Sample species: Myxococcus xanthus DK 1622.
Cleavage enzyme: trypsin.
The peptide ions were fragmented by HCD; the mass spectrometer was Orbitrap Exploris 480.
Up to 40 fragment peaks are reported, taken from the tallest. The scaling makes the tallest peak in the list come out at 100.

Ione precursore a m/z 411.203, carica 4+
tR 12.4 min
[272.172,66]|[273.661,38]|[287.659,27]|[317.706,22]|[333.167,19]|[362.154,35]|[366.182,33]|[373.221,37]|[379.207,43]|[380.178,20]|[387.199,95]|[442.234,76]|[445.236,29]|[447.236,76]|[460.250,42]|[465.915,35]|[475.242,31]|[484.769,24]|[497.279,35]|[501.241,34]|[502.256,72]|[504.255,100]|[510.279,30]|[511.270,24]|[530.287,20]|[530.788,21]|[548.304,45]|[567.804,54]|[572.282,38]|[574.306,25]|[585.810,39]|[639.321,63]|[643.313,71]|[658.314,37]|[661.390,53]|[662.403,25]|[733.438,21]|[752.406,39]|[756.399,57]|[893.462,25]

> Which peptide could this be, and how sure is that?
MDAHQGLHIETHPR (0.99)

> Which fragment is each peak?
272.172 y2, 442.234 y11+++, 445.236 y7++, 465.915 y12+++, 504.255 y13+++, 510.279 y4, 530.287 y9++, 530.788 y9++ M+1, 585.810 y10-NH3++, 639.321 y5, 752.406 y6

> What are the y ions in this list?
y2, y4, y5, y6, y7, y9, y11, y12 and y13.

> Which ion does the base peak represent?
m/z: 504.255 | Ion: y13+++ | Description: the last 13 residues (DAHQGLHIETHPR), charge 3+

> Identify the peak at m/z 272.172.
m/z 272.172 represents y2, namely the last 2 residues (PR), charge 1+.